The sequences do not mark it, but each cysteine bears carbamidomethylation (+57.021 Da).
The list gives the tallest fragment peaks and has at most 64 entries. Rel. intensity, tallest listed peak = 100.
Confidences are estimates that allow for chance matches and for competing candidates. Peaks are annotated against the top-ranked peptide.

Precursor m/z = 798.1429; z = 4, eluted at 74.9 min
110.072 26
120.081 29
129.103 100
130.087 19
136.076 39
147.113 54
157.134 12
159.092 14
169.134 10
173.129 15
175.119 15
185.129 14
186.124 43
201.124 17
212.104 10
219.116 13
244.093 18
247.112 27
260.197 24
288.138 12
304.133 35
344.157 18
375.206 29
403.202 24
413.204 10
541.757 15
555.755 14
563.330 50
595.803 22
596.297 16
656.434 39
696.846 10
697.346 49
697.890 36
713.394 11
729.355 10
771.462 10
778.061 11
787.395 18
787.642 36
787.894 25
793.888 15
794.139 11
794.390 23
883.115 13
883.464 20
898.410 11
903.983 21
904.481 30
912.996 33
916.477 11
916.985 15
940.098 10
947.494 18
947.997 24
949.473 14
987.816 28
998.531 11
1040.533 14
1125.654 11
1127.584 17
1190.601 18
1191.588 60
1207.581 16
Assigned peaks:
147.11	y1
260.20	y2
656.43	y6
771.46	y7
1125.65	y10
563.33	y10(2+)
903.98	y17(2+)
947.49	y18(2+)
1040.53	y19(2+)
949.47	y27(3+)
987.82	y28(3+)
344.16	b3
555.76	b11(2+)
898.41	b17(2+)
129.10	y1-18
130.09	y1-17
212.10	b2-17
793.89	parent-17(4+)
413.20	int. PSLD
110.07	H immonium
159.09	W immonium
794.14	parent-17(4+) iso1
794.39	parent-17(4+) iso2
904.48	y17(2+) iso1
948.00	y18(2+) iso1
Proposed sequence: [Carbamyl]-GKDEAMAIGGHWSPSLDGPDPEKDPSVLIK
Confidence: high
Alternatives: -
PTMs: carbamylation on the N-terminus | Monoisotopic mass: 3188.5448 Da | Intensity explained: 42% | Cleavages seen: 11 of 29 | Protein: Cell division cycle and apoptosis regulator protein 1 (CCAR1, Q8IX12) | Position in protein: 493-522 | Protein's organism: Homo sapiens

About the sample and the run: The sample was prepared from Homo sapiens. Experimental condition: material: bladder tissue; method: LC-MS/MS, Q Exactive HF. Proteins were proteolysed with trypsin. Precursors were fragmented using HCD.